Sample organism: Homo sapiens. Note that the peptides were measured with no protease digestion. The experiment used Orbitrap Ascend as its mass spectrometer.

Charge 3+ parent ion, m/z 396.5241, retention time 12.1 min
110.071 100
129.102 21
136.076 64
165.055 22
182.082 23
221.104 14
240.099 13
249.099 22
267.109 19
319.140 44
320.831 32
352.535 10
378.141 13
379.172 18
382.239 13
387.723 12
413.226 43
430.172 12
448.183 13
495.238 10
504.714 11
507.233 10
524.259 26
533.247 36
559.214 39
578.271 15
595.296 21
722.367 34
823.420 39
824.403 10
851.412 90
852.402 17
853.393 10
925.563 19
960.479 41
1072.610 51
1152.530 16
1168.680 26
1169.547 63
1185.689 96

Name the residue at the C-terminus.
Tyrosine (Y)

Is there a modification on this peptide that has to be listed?
None to report.

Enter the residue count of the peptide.
It contains 9 residues.

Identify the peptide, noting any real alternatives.
QQRQAQEHY 99%

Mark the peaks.
110.071 is imm. H; 851.412 is b7-H2O; 136.076 is imm. Y; 319.140 is y2; 413.226 is b3; 559.214 is y4-NH3; 722.367 is b6-H2O; 524.259 is b4-NH3; 182.082 is y1; 249.099 is int EH-H2O; 595.296 is b5-NH3; 267.109 is int EH; 379.172 is y6-H2O 2+; 852.402 is b7-NH3; 240.099 is b2-NH3; 448.183 is y3; 430.172 is y3-H2O; 495.238 is b8-NH3 2+

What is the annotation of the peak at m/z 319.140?
Peak m/z 319.140 -> y2: the last 2 residues (HY), charge 1+.